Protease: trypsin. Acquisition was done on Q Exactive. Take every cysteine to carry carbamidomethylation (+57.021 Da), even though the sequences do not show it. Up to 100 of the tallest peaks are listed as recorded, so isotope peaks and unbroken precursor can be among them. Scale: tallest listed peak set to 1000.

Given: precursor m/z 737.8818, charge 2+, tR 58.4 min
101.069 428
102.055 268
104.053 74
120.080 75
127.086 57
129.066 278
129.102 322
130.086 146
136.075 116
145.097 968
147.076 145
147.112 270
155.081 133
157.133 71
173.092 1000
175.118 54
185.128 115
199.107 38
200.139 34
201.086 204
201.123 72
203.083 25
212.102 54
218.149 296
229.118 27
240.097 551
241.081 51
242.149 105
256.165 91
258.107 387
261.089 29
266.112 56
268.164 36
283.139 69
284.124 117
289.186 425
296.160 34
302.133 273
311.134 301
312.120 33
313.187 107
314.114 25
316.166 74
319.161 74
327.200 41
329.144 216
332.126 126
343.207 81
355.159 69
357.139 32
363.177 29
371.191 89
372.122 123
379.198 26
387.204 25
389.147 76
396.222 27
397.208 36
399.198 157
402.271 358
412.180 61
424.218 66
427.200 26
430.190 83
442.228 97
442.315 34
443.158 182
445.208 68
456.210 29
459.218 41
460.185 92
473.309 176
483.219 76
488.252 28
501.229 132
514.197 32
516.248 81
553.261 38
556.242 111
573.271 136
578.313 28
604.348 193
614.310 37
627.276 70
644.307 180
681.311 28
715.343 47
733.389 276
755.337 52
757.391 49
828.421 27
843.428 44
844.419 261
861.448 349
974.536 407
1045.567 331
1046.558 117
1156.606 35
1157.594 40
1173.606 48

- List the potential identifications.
  1. TAEQALQEMALAAK (prob. 0.99)

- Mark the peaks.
  173.092 -> b2, 145.097 -> a2, 240.097 -> int EQ-H2O, 289.186 -> y3, 974.536 -> y9, 258.107 -> int EQ, 402.271 -> y4, 861.448 -> y8, 1045.567 -> y10, 129.102 -> y1-H2O, 311.134 -> int AEQ-H2O, 218.149 -> y2, 733.389 -> y7, 302.133 -> b3, 147.112 -> y1, 102.055 -> Imm-E, 844.419 -> y8-NH3, 329.144 -> int AEQ, 201.086 -> int AE, 604.348 -> y6, 473.309 -> y5, 130.086 -> y1-NH3, 155.081 -> b2-H2O, 501.229 -> b5, 332.126 -> int EMA, 284.124 -> b3-H2O, 185.128 -> int AL, 313.187 -> int QAL, 242.149 -> int LQ, 442.228 -> int EQAL, 460.185 -> int QEMA, 256.165 -> int ALA, 371.191 -> int LQE, 430.190 -> b4, 389.147 -> int QEM, 483.219 -> b5-H2O, 316.166 -> int MAL, 104.053 -> Imm-M, 201.123 -> y2-NH3, 157.133 -> int AL-CO, 445.208 -> int EMAL, 412.180 -> b4-H2O, 327.200 -> int ALAA, 614.310 -> b6, 1156.606 -> y11-NH3, 200.139 -> y2-H2O, 261.089 -> int EM, 578.313 -> y11-H2O 2+, 387.204 -> int MALA, 203.083 -> int MA, 314.114 -> int EMA-H2O

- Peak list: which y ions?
  y1, y2, y3, y4, y5, y6, y7, y8, y9 and y10.

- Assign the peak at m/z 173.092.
  That's b2 at m/z 173.092, in other words the first 2 residues (TA), charge 1+.

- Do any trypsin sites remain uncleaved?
  Missed sites: 0.

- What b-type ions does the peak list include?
  b2, b3, b4, b5 and b6.